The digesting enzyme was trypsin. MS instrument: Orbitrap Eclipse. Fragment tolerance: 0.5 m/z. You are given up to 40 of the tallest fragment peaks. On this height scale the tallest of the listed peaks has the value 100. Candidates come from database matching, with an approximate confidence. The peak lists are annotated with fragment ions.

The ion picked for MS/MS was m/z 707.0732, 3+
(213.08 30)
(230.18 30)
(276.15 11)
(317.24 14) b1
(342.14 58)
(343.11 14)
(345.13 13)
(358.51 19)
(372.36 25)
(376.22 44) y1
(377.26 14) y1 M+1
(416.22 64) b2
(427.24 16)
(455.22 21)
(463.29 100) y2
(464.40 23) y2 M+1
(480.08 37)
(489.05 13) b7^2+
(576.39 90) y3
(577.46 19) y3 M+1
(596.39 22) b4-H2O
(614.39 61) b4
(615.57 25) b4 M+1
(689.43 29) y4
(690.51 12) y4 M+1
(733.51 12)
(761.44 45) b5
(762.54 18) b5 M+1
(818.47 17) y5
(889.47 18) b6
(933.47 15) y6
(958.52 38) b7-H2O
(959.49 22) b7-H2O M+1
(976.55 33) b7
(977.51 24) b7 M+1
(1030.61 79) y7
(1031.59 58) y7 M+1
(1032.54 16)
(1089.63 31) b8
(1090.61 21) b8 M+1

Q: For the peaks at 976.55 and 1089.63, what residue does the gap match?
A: The residue mass of leucine or isoleucine (L/I) is 113.08, which matches the gap of 113.08.

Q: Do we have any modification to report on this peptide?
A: Yes, list a TMT 6/10/11-plex tag on the N-terminus and a TMT 6/10/11-plex tag on K15.

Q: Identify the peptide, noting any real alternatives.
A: [TMT6plex]-SVPTFQSLPDEILSK[TMT6plex]
Estimated confidence: 99%

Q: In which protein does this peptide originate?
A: cGMP-dependent protein kinase 1 (Prkg1, P0C605), residues 218 to 232.

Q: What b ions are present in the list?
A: b1, b2, b4, b5, b6, b7 and b8.